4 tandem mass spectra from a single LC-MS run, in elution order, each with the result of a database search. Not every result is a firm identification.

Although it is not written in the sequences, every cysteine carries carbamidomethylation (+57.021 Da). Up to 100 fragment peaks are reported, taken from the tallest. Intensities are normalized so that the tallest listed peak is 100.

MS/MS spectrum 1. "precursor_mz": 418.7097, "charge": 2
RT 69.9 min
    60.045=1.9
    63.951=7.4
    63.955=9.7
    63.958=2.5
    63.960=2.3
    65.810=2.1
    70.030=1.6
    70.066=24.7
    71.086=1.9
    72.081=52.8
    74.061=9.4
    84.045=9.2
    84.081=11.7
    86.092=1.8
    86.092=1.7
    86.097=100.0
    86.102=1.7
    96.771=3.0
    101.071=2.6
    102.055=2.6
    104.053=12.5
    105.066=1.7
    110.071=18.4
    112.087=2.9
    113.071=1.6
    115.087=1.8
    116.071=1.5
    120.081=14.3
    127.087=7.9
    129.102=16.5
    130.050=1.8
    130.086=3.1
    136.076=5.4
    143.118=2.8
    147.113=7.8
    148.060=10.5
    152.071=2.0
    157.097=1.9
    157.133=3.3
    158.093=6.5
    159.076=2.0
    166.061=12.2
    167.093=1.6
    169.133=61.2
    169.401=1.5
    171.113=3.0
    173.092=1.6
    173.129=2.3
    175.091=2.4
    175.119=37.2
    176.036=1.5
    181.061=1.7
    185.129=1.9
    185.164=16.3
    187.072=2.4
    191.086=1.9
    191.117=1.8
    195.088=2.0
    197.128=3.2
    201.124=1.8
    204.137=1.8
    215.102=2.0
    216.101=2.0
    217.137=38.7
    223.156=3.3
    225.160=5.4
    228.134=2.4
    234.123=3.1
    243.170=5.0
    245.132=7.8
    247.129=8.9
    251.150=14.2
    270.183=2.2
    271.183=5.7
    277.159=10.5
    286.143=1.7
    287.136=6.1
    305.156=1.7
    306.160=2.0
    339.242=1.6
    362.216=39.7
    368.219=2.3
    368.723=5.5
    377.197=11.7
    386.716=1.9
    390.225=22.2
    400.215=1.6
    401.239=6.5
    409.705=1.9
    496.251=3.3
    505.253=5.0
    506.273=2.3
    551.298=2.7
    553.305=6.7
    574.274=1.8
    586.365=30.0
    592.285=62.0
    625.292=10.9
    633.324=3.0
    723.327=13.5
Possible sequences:
#1 LMSQAMR [0.95]
PTMs: none; Share of listed intensity explained: 36%; Cleavages seen: 6 of 6
Fragment ions: 60.045 immonium S, 84.045 immonium Q-NH3, 86.097 immonium L/I, 101.071 immonium Q, 104.053 immonium M, 112.087 immonium R-NH3, 158.093 y_1-NH3, 175.119 y_1, 217.137 a_2, 245.132 b_2, 287.136 int(SQA), 306.160 y_2, 377.197 y_3, 409.705 precursor-H2O++, 505.253 y_4, 574.274 y_5-H2O, 592.285 y_5, 723.327 y_6

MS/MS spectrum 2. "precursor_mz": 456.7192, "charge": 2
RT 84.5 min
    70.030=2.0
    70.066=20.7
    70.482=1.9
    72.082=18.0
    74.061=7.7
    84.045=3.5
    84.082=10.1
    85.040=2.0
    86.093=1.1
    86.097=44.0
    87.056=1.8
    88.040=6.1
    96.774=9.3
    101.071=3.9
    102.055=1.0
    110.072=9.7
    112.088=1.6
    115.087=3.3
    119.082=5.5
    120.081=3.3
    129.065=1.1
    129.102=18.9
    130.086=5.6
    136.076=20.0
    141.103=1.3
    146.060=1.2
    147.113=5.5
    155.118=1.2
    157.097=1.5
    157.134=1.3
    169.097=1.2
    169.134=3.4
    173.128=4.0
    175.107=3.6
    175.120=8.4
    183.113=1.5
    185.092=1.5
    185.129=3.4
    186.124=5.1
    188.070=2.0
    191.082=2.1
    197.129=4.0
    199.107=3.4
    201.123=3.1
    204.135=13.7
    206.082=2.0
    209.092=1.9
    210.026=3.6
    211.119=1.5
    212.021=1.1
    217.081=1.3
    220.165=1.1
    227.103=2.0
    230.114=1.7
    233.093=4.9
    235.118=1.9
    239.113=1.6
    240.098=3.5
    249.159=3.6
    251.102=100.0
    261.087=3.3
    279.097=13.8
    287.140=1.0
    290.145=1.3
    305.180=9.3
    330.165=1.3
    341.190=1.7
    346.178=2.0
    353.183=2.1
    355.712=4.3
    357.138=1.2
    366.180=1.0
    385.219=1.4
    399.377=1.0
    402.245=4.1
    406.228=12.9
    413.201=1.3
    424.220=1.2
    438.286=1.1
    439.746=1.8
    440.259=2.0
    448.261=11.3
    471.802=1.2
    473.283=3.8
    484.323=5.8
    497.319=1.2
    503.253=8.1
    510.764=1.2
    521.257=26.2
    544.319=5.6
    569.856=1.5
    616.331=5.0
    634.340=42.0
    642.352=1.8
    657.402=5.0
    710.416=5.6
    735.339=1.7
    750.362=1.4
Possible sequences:
#1 DYLDTTGK [0.95]
PTMs: none; Share of listed intensity explained: 58%; Cleavages seen: 6 of 7
Fragment ions: 74.061 immonium T, 84.082 immonium K-NH3, 86.097 immonium L/I, 88.040 a_1, 129.102 y_1-H2O, 130.086 y_1-NH3, 136.076 immonium Y, 147.113 y_1, 186.124 y_2-H2O, 204.135 y_2, 217.081 int(DT), 251.102 a_2, 261.087 b_2-H2O, 279.097 b_2, 305.180 y_3, 330.165 int(LDT), 406.228 y_4, 521.257 y_5, 616.331 y_6-H2O, 634.340 y_6

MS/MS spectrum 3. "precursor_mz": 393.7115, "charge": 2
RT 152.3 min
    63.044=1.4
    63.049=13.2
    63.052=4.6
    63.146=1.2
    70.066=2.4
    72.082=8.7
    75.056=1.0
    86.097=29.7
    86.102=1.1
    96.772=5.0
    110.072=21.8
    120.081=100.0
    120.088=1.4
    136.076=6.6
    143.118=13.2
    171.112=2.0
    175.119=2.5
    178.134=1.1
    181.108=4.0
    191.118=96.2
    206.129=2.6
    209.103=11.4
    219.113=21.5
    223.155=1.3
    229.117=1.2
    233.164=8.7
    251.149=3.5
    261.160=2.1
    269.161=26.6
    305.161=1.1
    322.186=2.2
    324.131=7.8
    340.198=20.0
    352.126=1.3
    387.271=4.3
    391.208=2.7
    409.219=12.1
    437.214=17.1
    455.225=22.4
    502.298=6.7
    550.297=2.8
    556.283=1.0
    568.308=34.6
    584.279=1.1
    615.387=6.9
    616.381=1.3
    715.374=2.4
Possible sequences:
#1 AFLDAHL [0.85]
PTMs: none; Share of listed intensity explained: 80%; Cleavages seen: 5 of 6
Fragment ions: 86.097 immonium L/I, 110.072 immonium H, 120.081 immonium F, 181.108 int(AH-CO), 191.118 a_2, 209.103 int(AH), 219.113 b_2, 229.117 int(LD), 233.164 int(FL-CO), 251.149 y_2-H2O, 261.160 int(FL), 269.161 y_2, 322.186 y_3-H2O, 324.131 int(DAH), 340.198 y_3, 437.214 y_4-H2O, 455.225 y_4, 550.297 y_5-H2O, 568.308 y_5, 715.374 y_6

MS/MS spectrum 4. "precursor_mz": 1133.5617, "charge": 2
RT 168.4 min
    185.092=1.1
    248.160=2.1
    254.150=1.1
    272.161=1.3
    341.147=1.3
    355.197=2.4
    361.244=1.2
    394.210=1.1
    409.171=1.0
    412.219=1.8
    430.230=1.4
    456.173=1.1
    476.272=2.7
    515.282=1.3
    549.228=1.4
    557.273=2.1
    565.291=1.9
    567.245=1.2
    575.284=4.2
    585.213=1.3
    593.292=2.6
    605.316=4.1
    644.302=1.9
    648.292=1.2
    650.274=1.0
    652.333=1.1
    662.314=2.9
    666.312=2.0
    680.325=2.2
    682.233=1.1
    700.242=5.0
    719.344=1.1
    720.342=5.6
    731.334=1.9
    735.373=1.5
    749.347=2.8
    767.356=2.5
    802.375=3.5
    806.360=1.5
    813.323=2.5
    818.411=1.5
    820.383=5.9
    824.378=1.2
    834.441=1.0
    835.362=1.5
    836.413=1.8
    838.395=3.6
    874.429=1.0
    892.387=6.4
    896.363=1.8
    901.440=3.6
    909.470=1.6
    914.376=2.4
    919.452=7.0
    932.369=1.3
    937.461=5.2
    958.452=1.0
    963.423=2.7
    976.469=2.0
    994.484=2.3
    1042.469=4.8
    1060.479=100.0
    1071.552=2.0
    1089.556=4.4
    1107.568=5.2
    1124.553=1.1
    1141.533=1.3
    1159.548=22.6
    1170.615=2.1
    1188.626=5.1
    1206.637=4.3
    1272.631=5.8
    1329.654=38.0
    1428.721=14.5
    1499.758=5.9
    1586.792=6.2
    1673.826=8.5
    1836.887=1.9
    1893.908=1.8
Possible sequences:
#1 GLTTGYSEAVAIPSAGDAEDLTK [0.45]
#2 GLTTGYESAVAIPSAGDAEDLTK [0.25]
Fragment ions for the first candidate: 248.160 y_2, 254.150 b_3-H2O, 272.161 b_3, 355.197 b_4-H2O, 361.244 y_3, 409.171 int(TGYS), 412.219 b_5-H2O, 430.230 b_5, 476.272 y_4, 575.284 b_6-H2O, 593.292 b_6, 605.316 y_5, 652.333 a_7, 662.314 b_7-H2O, 680.325 b_7, 1124.553 precursor-H2O++, 1586.792 y_16, 1673.826 y_17, 1836.887 y_18, 1893.908 y_19

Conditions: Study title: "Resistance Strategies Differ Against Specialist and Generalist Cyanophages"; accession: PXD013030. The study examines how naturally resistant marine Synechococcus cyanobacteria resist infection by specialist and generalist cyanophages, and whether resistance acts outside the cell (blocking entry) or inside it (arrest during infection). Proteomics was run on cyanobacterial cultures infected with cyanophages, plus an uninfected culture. Digestion was done with trypsin. MS instrument: Q Exactive | fragmentation: HCD.